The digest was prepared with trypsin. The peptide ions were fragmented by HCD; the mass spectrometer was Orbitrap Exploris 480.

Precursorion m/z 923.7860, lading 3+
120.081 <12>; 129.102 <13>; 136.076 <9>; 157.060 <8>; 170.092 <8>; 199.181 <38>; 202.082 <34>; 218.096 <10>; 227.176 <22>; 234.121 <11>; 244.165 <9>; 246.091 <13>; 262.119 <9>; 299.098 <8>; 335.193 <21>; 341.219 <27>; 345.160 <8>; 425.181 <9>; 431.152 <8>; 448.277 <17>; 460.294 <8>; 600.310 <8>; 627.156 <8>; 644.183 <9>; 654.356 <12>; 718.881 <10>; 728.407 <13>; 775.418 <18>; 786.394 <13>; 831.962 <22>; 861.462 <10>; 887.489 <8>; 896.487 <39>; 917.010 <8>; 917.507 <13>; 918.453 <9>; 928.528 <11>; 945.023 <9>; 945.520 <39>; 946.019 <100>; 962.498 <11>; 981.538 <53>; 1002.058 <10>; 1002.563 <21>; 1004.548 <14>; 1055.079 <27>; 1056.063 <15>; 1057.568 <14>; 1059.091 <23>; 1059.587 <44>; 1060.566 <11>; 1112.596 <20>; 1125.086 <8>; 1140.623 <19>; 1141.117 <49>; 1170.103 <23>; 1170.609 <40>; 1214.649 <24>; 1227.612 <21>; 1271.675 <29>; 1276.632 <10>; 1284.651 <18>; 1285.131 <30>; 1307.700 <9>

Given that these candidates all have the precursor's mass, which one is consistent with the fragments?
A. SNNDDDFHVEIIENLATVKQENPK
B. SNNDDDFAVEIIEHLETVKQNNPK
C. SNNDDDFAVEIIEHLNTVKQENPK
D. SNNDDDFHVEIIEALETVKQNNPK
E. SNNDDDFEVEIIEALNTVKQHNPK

Pick B, SNNDDDFAVEIIEHLETVKQNNPK. For the b and y ions, the match counts are 9 for A, 20 for B, 17 for C, 13 for D and 10 for E.

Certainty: 99%
Identified fragments:
| m/z | ion |
|---|---|
| 946.02 | y16++ |
| 981.54 | y17++ |
| 1170.61 | y20++ 13C |
| 896.49 | y15++ |
| 199.18 | II-CO internal |
| 202.08 | b2 |
| 1055.08 | y18++ |
| 1170.10 | y20++ |
| 227.18 | II internal |
| 831.96 | y14++ |
| 1227.61 | y21++ |
| 1112.60 | y19++ |
| 775.42 | y13++ |
| 1284.65 | y22++ |
| 1057.57 | y9 |
| 129.10 | y1-H2O |
| 728.41 | y6 |
| 120.08 | Imm-F |
| 654.36 | y11++ |
| 928.53 | y8 |
| 718.88 | y12++ |
| 244.17 | y2 |
| 644.18 | b6-NH3 |
| 1307.70 | y11 |
| 431.15 | b4 |
| 600.31 | y5 |
| 887.49 | y15-H2O++ |
| 299.10 | b3-NH3 |